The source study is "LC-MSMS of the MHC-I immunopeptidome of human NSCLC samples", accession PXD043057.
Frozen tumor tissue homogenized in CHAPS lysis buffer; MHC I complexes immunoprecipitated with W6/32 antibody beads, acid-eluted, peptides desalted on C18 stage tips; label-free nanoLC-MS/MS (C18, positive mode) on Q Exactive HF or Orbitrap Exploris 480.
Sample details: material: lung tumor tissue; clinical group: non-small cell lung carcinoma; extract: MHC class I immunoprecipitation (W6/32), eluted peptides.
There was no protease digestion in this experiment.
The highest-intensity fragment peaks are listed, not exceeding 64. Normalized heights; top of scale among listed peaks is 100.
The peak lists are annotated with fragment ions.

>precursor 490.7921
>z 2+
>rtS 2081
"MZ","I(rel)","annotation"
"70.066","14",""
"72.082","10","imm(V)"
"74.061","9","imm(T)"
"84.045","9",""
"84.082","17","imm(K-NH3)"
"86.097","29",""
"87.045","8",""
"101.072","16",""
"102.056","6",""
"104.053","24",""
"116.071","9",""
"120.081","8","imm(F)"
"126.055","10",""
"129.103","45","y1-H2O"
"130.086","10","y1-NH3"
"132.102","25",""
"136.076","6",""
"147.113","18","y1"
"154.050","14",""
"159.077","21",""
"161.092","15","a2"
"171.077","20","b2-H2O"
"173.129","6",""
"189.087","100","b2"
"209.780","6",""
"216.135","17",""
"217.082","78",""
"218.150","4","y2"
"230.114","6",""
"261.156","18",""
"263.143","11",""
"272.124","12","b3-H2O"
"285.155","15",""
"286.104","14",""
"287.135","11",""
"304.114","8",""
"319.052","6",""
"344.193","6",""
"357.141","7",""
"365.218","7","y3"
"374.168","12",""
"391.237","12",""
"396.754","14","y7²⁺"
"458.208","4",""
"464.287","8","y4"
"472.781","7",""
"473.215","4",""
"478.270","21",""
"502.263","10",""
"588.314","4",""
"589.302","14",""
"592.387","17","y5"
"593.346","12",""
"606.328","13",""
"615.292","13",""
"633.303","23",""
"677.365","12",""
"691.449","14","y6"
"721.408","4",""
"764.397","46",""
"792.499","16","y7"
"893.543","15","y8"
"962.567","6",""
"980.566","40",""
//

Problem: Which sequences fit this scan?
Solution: STTVKVFAK
Estimated confidence: almost certain, 99%
Likely co-fragmented peptide: SESAQSKML, 2+, precursor 490.74. Ions: 132.102 y1, 217.082 b2, 263.143 y2, 304.114 b3, 391.237 y3, 478.270 y4, 606.328 y5, 677.365 y6, 764.397 y7